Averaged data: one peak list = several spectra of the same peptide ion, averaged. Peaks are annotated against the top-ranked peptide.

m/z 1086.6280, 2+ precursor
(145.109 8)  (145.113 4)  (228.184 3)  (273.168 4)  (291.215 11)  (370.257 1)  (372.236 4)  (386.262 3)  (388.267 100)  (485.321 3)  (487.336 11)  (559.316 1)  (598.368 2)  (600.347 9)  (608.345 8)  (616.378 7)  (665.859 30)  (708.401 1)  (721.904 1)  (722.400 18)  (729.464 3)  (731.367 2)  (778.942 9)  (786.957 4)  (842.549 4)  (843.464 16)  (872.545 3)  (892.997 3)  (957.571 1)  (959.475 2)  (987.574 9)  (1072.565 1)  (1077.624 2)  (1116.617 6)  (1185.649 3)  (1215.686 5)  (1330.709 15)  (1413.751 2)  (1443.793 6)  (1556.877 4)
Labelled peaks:
291.215,y1 +K(itraq4)
388.267,y2 +P
487.336,y3 +V
616.378,y4 +E
729.464,y5 +L
842.549,y6 +I
957.571,y7 +D
786.957,y11++
273.168,b1 +(itraq4)-Q
372.236,b2 +V
485.321,b3 +L
600.347,b4 +D
872.545,b5 +K(itraq4)
987.574,b6 +D
1116.617,b7 +E
1215.686,b8 +V
608.345,b8++
1330.709,b9 +D
665.859,b9++
1443.793,b10 +I
722.400,b10++
1556.877,b11 +L
778.942,b11++
843.464,b12++ +E
892.997,b13++ +V
370.257,y2-H2O
598.368,y4-H2O
1077.624,prec-H2O++
145.109,intact tag
Putative peptide: (itraq4)-QVLDK(itraq4)DEVDILEVPK(itraq4)
Confidence in the match: 99%
Modified residues: an iTRAQ 4-plex tag on the N-terminus, an iTRAQ 4-plex tag on K5 and an iTRAQ 4-plex tag on K15; Matched intensity: 93%; Stretches of unproven order: none

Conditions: Sample source (organism): Plasmodium falciparum. Frag. method: HCD.